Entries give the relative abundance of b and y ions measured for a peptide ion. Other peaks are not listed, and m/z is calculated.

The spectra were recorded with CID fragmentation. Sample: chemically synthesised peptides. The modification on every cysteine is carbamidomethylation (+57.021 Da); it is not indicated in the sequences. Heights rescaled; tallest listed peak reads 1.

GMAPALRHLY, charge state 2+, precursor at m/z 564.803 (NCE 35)
mz:182.0812 h:0.14 ann:y1, mz:189.0692 h:0.03 ann:b2, mz:260.1064 h:0.01 ann:b3, mz:295.1652 h:0.06 ann:y2, mz:349.1943 h:0.02 ann:b7++, mz:351.2083 h:0.01 ann:y5++, mz:357.1591 h:0.01 ann:b4, mz:386.7269 h:0.02 ann:y6++
mz:417.7238 h:0.10 ann:b8++, mz:428.1962 h:0.02 ann:b5, mz:432.2242 h:0.05 ann:y3, mz:435.2532 h:0.57 ann:y7++, mz:470.7718 h:0.31 ann:y8++, mz:474.2658 h:0.55 ann:b9++, mz:536.2921 h:1.00 ann:y9++, mz:541.2803 h:0.11 ann:b6
mz:588.3253 h:0.05 ann:y4, mz:697.3814 h:0.04 ann:b7, mz:701.4093 h:0.04 ann:y5, mz:772.4464 h:0.03 ann:y6, mz:834.4403 h:0.12 ann:b8, mz:869.4992 h:0.15 ann:y7, mz:940.5363 h:0.03 ann:y8, mz:947.5244 h:0.15 ann:b9

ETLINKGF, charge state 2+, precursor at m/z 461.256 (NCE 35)
mz:166.0863 h:0.93 ann:y1, mz:223.1077 h:0.21 ann:y2, mz:231.0975 h:0.14 ann:b2, mz:233.1264 h:0.07 ann:y4++, mz:344.1816 h:0.14 ann:b3, mz:346.2105 h:0.43 ann:y6++, mz:351.2027 h:0.79 ann:y3, mz:378.7162 h:1.00 ann:b7++
mz:396.7343 h:0.14 ann:y7++, mz:465.2456 h:0.36 ann:y4, mz:578.3297 h:0.79 ann:y5, mz:691.4138 h:0.29 ann:y6, mz:756.4250 h:0.64 ann:b7

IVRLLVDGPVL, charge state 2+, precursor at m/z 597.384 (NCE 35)
mz:213.1598 h:0.02 ann:b2, mz:231.1703 h:0.02 ann:y2, mz:298.2181 h:0.01 ann:b5++, mz:328.2231 h:0.05 ann:y3, mz:347.7523 h:0.01 ann:b6++, mz:369.2609 h:0.15 ann:b3, mz:385.2445 h:0.13 ann:y4, mz:433.7766 h:0.04 ann:b8++
mz:482.3449 h:0.38 ann:b4, mz:491.3082 h:0.02 ann:y9++, mz:500.2715 h:0.27 ann:y5, mz:531.8372 h:1.00 ann:b10++, mz:540.8424 h:0.17 ann:y10++, mz:694.4974 h:0.46 ann:b6, mz:712.4240 h:0.02 ann:y7, mz:809.5244 h:0.21 ann:b7
mz:825.5081 h:0.06 ann:y8, mz:866.5458 h:0.10 ann:b8, mz:963.5986 h:0.06 ann:b9, mz:981.6091 h:0.06 ann:y9, mz:1062.6670 h:0.07 ann:b10, mz:1080.6776 h:0.01 ann:y10

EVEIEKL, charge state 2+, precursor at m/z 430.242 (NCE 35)
mz:132.1019 h:0.08 ann:y1, mz:229.1183 h:0.06 ann:b2, mz:260.1969 h:0.75 ann:y2, mz:316.1867 h:0.08 ann:y5++, mz:358.1609 h:0.02 ann:b3, mz:364.6949 h:0.03 ann:b6++, mz:365.7209 h:0.02 ann:y6++, mz:389.2395 h:1.00 ann:y3
mz:471.2449 h:0.01 ann:b4, mz:502.3235 h:0.40 ann:y4, mz:600.2875 h:0.02 ann:b5, mz:631.3661 h:0.20 ann:y5, mz:728.3825 h:0.08 ann:b6

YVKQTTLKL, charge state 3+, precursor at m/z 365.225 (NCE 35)
mz:237.6679 h:0.03 ann:y4++, mz:260.1969 h:0.07 ann:y2, mz:263.1390 h:0.21 ann:b2, mz:288.1918 h:0.10 ann:y5++, mz:310.6738 h:0.10 ann:b5++, mz:352.2211 h:0.21 ann:y6++, mz:373.2809 h:0.28 ann:y3, mz:391.2340 h:0.07 ann:b3
mz:416.2686 h:1.00 ann:y7++, mz:417.7396 h:0.07 ann:b7++, mz:465.8028 h:0.24 ann:y8++, mz:474.3286 h:0.17 ann:y4, mz:481.7871 h:0.07 ann:b8++, mz:519.2925 h:0.10 ann:b4, mz:575.3763 h:0.07 ann:y5

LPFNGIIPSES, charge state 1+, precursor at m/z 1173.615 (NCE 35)
mz:419.1772 h:0.06 ann:y4, mz:472.2554 h:0.04 ann:b4, mz:529.2769 h:0.18 ann:b5, mz:532.2613 h:0.13 ann:y5, mz:642.3610 h:0.50 ann:b6, mz:755.4450 h:1.00 ann:b7, mz:816.4098 h:0.02 ann:y8, mz:852.4978 h:0.02 ann:b8
mz:939.5298 h:0.03 ann:b9, mz:1060.5310 h:0.03 ann:y10, mz:1068.5724 h:0.23 ann:b10

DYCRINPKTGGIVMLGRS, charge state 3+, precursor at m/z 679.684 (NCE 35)
mz:216.6319 h:0.02 ann:y4++, mz:262.1510 h:0.01 ann:y2, mz:279.0975 h:0.02 ann:b2, mz:319.1725 h:0.07 ann:y3, mz:331.6863 h:0.01 ann:y6++, mz:354.6603 h:0.02 ann:b5++, mz:388.2284 h:0.01 ann:y7++, mz:411.6818 h:0.02 ann:b6++
mz:416.7391 h:0.02 ann:y8++, mz:432.2565 h:0.11 ann:y4, mz:439.1282 h:0.02 ann:b3, mz:460.2082 h:0.05 ann:b7++, mz:495.7737 h:0.02 ann:y10++, mz:524.2557 h:0.07 ann:b8++, mz:559.8212 h:0.04 ann:y11++, mz:563.2970 h:0.34 ann:y5
mz:574.7795 h:0.39 ann:b9++, mz:595.2293 h:0.13 ann:b4, mz:603.2902 h:0.16 ann:b10++, mz:608.3475 h:0.25 ann:y12++, mz:631.8010 h:0.04 ann:b11++, mz:662.3654 h:0.67 ann:y6, mz:665.3690 h:0.18 ann:y13++, mz:688.3430 h:0.03 ann:b12++
mz:708.3134 h:0.17 ann:b5, mz:721.9110 h:0.05 ann:y14++, mz:737.8772 h:0.03 ann:b13++, mz:775.4495 h:0.17 ann:y7, mz:799.9616 h:0.04 ann:y15++, mz:803.3975 h:0.03 ann:b14++, mz:822.3563 h:1.00 ann:b6, mz:832.4709 h:0.22 ann:y8
mz:859.9395 h:0.06 ann:b15++, mz:879.9769 h:0.08 ann:y16++, mz:888.4502 h:0.06 ann:b16++, mz:889.4924 h:0.59 ann:y9, mz:919.4091 h:0.03 ann:b7, mz:961.5086 h:0.02 ann:y17++, mz:966.5007 h:0.07 ann:b17++, mz:990.5401 h:0.70 ann:y10
mz:1047.5040 h:0.24 ann:b8, mz:1118.6350 h:0.02 ann:y11

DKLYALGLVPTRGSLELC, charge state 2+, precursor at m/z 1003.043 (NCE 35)
mz:357.2133 h:0.02 ann:b3, mz:520.2766 h:0.02 ann:b4, mz:591.3137 h:0.05 ann:b5, mz:704.3978 h:0.13 ann:b6, mz:743.4083 h:0.02 ann:y14++, mz:761.4192 h:0.05 ann:b7, mz:792.9590 h:0.01 ann:b15++, mz:834.4138 h:0.02 ann:y7
mz:857.4803 h:0.16 ann:b16++, mz:874.5033 h:0.18 ann:b8, mz:881.4820 h:0.04 ann:y16++, mz:914.0223 h:0.34 ann:b17++, mz:935.4615 h:0.02 ann:y8, mz:945.5295 h:0.21 ann:y17++, mz:973.5717 h:0.47 ann:b9, mz:1032.5143 h:1.00 ann:y9
mz:1131.5826 h:0.35 ann:y10, mz:1244.6667 h:0.10 ann:y11, mz:1301.6882 h:0.43 ann:y12, mz:1327.7732 h:0.03 ann:b12, mz:1414.7722 h:0.14 ann:y13, mz:1471.8268 h:0.02 ann:b14, mz:1485.8093 h:0.10 ann:y14, mz:1584.9108 h:0.03 ann:b15
mz:1648.8727 h:0.06 ann:y15, mz:1713.9534 h:0.03 ann:b16, mz:1761.9568 h:0.02 ann:y16